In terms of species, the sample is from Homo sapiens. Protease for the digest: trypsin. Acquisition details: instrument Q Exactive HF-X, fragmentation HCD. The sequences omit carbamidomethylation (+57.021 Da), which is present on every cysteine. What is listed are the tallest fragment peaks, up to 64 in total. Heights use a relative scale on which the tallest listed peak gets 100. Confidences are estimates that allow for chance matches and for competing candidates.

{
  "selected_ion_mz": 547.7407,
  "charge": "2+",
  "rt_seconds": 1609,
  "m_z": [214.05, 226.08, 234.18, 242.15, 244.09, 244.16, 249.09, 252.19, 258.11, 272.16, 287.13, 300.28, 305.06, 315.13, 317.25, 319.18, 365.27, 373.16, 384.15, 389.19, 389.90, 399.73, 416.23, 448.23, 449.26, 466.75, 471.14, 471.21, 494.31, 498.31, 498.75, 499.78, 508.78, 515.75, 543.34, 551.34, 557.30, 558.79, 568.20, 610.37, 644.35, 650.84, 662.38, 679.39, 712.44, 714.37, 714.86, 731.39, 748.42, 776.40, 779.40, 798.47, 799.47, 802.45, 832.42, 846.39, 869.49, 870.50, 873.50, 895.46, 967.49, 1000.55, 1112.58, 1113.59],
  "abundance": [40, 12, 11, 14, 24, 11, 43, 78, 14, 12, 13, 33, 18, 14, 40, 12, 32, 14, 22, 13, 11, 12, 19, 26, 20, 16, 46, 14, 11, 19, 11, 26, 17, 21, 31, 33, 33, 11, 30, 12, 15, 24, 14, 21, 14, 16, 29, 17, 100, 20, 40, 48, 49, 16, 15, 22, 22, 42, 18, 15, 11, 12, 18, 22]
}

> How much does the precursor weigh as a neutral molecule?
It comes to 1093.467 Da, via (m/z − 1.00728) × 2.

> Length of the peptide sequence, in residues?
The peptide is 9 residues long.

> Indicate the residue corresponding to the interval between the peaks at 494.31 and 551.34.
Here the gap is 57.03, a match for glycine (G) with its residue mass of 57.02.

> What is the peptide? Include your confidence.
- TM[+15.9949]S[+79.9663]QGEITK[+4.0251] (99%)

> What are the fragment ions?
- 252.19: y2+
- 365.27: y3+
- 494.31: y4+
- 551.34: y5+
- 679.39: y6+
- 846.39: y7+
- 249.09: b2+
- 234.18: y2-H2O+
- 748.42: y7-H3PO4+
- 895.46: y8-H3PO4+
- 448.23: y8-H3PO4++
- 498.75: precursor-H3PO4++
- 515.75: precursor-CH4SO++
- 315.13: int QGE

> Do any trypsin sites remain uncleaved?
Missed sites: 0.

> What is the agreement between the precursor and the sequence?
The expected m/z is 547.7405, making the error +0.4 ppm.

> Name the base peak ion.
The signal at m/z 748.42 corresponds to y7-H3PO4+, namely the last 7 residues (SQGEITK), charge 1+ after loss of phosphoric acid.